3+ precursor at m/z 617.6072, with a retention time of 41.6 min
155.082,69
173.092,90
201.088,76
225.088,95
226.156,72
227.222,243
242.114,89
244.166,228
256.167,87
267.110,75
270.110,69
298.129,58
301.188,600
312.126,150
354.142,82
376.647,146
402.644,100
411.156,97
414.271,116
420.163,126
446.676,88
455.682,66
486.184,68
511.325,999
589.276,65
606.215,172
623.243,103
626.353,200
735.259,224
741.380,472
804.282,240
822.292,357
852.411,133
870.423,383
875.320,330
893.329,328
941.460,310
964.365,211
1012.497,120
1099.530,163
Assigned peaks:
b1 155.082
internal AE-28 173.092
internal AE 201.088
y2-18 226.156
a2 242.114
y2 244.166
y5(2+) 256.167
internal EH 267.110
b2 270.110
y3 301.188
b5(2+) 312.126
internal SEH 354.142
b6(2+) 376.647
b7-18(2+) 411.156
y4 414.271
b7(2+) 420.163
b8-18(2+) 446.676
b8(2+) 455.682
b4 486.184
y5 511.325
b5-17 606.215
b5 623.243
y6 626.353
b6-17 735.259
y7 741.380
b7-17 822.292
y8-18 852.411
y8 870.423
b8-17 893.329
y9 941.460
b9-17 964.365
y10 1012.497
y11 1099.530
Best candidate: [Delta:H(2)C(2)]-QDSEHESAAEDDPLGPK
How sure: 80%
Lower-ranked matches: none found
Observed mass: 1849.800 Da

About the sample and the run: The origin of the sample is Danio rerio. The proteins underwent trypsin digestion. Fragmentation mode: HCD.